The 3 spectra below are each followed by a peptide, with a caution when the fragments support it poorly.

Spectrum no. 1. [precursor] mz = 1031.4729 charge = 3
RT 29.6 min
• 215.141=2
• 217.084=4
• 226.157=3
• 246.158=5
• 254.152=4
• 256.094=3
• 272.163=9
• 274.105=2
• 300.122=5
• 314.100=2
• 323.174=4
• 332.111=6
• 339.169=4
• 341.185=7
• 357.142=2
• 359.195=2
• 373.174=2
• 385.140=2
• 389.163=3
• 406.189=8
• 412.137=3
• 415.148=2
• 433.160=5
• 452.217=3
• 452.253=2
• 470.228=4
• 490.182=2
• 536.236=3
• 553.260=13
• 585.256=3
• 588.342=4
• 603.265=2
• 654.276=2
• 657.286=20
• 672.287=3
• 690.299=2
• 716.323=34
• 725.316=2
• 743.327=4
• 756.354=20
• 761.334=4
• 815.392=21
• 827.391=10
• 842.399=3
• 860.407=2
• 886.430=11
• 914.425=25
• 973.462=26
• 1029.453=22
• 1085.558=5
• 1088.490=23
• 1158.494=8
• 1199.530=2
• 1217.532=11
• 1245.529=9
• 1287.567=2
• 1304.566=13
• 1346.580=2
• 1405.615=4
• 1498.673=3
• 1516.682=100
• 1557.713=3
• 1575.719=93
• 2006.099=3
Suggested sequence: TADKSSSTAYM(+15.99)QLSSLTSEDSAVYFC(+57.02)AR (fairly high)
Modifications: oxidation on M11 and carbamidomethylation on C26; Molecular formula: C129H202N34O50S2; Specificity: one end was not made by the enzyme; Residues the ladder does not order: T1-Q12, L13-L16, A27-R28
Peak annotations: 246.158: y2; 256.094: internal DSA-H2O; 274.105: internal DSA; 314.100: internal SED-H2O; 332.111: internal SED; 373.174: internal DSAV; 389.163: y3-NH3; 406.189: y3; 433.160: internal TSED; 536.236: y4-NH3; 553.260: y4; 716.323: y5; 761.334: b8-NH3; 815.392: y6; 886.430: y7; 973.462: y8; 1088.490: y9; 1199.530: y10-H2O; 1217.532: y10; 1287.567: b12; 1304.566: y11; 1405.615: y12

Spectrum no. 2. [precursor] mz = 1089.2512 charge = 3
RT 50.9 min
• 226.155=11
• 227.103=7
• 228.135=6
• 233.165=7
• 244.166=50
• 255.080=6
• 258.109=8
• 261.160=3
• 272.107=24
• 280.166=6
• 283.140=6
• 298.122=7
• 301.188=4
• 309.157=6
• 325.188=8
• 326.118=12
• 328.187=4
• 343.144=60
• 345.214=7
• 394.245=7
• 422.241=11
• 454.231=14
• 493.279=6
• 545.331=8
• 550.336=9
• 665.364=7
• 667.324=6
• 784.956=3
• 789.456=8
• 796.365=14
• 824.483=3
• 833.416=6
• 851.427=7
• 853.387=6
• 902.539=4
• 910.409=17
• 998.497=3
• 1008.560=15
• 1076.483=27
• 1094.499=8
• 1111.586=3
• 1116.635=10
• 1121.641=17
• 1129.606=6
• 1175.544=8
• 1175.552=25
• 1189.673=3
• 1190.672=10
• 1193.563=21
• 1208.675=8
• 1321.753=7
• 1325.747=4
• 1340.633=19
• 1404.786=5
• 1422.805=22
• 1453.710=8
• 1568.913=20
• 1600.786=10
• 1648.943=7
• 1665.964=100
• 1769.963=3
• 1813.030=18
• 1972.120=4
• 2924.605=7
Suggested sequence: C(+71.04)PAPNLEGGPSVFIFPPNIKDVLMISLTPK (medium)
Peak annotations: 226.155: y2-H2O; 228.135: internal NL; 233.165: internal FI-CO; 244.166: y2; 261.160: internal FI; 272.107: b2; 283.140: internal APN; 309.157: internal PPN; 325.188: internal PNL; 328.187: y3-NH3; 343.144: b3; 345.214: y3; 422.241: internal PPNI; 454.231: internal PNLE; 493.279: internal PAPNL; 545.331: y5; 550.336: internal PPNIK; 665.364: internal PPNIKD; 667.324: b6; 784.956: y14++; 789.456: y7; 796.365: b7; 824.483: y15-H2O++; 853.387: b8; 902.539: y8; 910.409: b9; 1076.483: b11-H2O; 1094.499: b11; 1116.635: y10; 1121.641: y20-NH3++; 1175.552: b12-H2O; 1193.563: b12; 1340.633: b13; 1404.786: y26-H2O++; 1453.710: b14; 1568.913: y14; 1600.786: b15; 1648.943: y15-NH3; 1665.964: y15; 1813.030: y16

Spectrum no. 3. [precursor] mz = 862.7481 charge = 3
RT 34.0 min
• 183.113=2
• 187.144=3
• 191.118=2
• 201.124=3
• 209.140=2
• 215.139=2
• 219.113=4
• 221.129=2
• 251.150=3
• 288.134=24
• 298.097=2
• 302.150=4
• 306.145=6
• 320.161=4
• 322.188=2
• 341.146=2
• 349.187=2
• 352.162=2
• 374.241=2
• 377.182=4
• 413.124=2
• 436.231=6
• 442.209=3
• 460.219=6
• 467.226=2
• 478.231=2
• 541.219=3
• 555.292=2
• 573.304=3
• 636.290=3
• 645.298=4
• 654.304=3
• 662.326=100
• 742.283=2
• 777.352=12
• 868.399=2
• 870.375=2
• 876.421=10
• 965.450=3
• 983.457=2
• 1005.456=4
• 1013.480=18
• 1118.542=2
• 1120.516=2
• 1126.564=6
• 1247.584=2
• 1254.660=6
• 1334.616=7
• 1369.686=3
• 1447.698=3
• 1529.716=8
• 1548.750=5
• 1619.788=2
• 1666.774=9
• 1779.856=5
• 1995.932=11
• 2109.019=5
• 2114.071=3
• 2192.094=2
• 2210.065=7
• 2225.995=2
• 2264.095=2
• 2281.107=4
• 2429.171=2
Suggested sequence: not identified

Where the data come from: Protease used: trypsin. Acquired on Q Exactive.